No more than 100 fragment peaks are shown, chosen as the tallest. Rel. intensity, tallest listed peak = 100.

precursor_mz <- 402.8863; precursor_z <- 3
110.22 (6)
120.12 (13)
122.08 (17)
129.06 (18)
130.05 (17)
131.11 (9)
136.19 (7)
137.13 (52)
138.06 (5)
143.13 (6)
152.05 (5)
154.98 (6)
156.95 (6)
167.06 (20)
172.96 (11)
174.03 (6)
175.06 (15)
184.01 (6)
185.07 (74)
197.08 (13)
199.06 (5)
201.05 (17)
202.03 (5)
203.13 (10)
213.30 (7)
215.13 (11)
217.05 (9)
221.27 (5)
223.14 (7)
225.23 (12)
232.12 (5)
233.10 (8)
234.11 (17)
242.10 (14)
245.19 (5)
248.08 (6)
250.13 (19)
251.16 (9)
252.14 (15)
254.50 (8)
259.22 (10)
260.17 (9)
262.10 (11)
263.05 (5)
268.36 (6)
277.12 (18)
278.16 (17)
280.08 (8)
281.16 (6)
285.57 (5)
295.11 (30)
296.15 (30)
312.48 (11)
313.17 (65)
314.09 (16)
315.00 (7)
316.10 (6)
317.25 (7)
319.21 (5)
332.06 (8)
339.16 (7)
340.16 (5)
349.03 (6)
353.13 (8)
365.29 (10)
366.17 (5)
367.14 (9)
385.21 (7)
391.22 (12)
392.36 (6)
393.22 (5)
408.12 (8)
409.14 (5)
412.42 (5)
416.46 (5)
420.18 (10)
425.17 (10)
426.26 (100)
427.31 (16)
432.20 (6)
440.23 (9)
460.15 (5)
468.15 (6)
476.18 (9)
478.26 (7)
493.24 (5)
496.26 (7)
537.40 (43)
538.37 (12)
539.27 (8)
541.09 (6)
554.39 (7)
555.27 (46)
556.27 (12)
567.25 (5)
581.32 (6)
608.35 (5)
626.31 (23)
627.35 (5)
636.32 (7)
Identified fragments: 185.07 y1+, 313.17 y2+, 426.26 y3+, 555.27 y4+, 626.31 y5+, 250.13 b2+, 581.32 b5+, 391.22 b7++, 167.06 y1-H2O+, 295.11 y2-H2O+, 232.12 b2-H2O+, 233.10 b2-NH3+, 427.31 y3+ M+1, 556.27 y4+ M+1, 627.35 y5+ M+1
Plausible peptides:
1) LK[+8.0142]DSEAELQR[+10.0083] (confidence 0.99)
Molecular formula: C37[13C]12H85N9[15N]6O19
Monoisotopic mass: 1205.6371 Da
Backbone bonds with an ion: 6 of 9
Source protein: Septin-7 (SEPTIN7, Q16181)
Protein positions: 372-381
Taxon: Homo sapiens
Neutral mass: 1205.637 Da
Order taken from the database: L1-K2, D3-E5

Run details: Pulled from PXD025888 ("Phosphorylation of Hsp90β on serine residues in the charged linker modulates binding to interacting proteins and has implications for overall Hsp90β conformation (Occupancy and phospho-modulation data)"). Species sampled: Homo sapiens. Which instrument? Orbitrap Fusion. Fragment masses are of low resolution, good to about 0.5 m/z.